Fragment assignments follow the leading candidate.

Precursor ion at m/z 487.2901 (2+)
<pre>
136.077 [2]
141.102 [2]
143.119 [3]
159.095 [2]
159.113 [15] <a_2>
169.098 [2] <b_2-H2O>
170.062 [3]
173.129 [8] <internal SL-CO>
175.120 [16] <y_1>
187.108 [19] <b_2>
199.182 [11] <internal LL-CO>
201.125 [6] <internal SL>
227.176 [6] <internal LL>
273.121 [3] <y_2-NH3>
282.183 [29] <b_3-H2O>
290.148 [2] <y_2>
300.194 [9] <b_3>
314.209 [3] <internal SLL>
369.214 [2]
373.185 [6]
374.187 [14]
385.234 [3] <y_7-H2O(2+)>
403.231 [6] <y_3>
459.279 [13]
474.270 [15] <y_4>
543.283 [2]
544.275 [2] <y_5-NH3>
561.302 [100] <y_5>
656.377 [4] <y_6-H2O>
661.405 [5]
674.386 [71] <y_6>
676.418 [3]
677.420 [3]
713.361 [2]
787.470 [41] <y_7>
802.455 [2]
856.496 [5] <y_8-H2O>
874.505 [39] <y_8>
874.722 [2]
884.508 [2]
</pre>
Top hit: VSLLSALDR
Estimated confidence: confident
Mods: none | Elemental formula: C42H76N12O14 | Monoisotopic mass: 972.5604 Da | Bond coverage: 8 of 8 | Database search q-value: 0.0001 | Neutral mass: 972.566 Da | Order taken from the database: none

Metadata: The sample was prepared from Desulfofundulus sp. TPOSR. Recorded for this sample: strain: TPOSR (DSM 110707); genome: GCF_011393055.1; material: cells; treatment: lactate (20 mM) as electron donor; time: mid-exponential phase. The peptides result from digestion with trypsin. Acquisition: HCD on Orbitrap Exploris 480.